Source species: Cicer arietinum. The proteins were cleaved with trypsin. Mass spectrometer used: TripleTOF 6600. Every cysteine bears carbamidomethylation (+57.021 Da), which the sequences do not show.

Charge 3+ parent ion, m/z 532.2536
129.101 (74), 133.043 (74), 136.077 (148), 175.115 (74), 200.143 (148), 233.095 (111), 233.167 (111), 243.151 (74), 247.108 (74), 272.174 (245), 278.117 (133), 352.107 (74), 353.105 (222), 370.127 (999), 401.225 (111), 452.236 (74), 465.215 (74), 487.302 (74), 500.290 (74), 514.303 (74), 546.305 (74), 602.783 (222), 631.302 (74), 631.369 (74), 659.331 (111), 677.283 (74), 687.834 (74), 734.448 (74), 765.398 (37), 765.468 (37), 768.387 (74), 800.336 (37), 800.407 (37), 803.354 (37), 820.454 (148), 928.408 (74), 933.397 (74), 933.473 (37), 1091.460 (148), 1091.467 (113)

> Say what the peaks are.
175.115 y1 +R, 272.174 y2 +P, 500.290 y4 +VE, 768.387 y6 +HM, 928.408 y7 +C, 1091.467 y8 +Y, 602.783 y9 2+ +L, 659.331 y10 2+ +I, 278.117 b2 +YN, 133.043 Imm-C(cam), 136.077 Imm-Y

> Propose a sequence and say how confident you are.
YNILYCHMVEPR (99%)